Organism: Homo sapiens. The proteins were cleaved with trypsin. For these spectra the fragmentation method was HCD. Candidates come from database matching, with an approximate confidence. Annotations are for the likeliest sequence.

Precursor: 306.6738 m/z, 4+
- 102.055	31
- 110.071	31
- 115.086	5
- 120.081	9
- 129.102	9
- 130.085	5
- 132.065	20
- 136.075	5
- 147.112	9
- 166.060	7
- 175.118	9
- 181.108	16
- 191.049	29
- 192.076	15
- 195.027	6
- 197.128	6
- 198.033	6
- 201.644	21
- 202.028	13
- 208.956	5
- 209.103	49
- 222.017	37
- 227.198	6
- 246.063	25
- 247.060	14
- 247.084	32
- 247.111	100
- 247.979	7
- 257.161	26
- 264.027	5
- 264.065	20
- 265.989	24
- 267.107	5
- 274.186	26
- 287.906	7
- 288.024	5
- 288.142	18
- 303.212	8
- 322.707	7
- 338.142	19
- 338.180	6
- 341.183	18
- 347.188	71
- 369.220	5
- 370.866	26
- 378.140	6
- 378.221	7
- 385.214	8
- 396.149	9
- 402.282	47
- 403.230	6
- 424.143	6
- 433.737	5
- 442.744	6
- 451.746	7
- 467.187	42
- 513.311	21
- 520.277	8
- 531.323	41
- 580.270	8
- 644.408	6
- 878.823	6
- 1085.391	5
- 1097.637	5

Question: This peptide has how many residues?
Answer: Peptide length = 10 residues.

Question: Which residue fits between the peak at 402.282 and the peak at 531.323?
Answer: That is a gap of 129.041, so it matches glutamate (E) (residue mass 129.043).

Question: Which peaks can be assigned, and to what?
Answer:
147.11	y1 +K
303.21	y2 +R
402.28	y3 +V
201.64	y3(2+)
531.32	y4 +E
644.41	y5 +L
322.71	y5(2+)
451.75	y7(2+) +EE
520.28	y8(2+) +H
370.87	y9(3+) +A
580.27	b5
129.10	y1-H2O
130.09	y1-NH3
513.31	y4-H2O
257.16	y4-H2O(2+)
378.22	y6-H2O(2+)
442.74	y7-H2O(2+)
338.14	int(AHE)
378.14	int(HEE-H2O)
396.15	int(HEE)
467.19	int(AHEE)
102.06	E immonium
110.07	H immonium

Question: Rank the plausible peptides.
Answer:
1) LAHEELEVRK (high)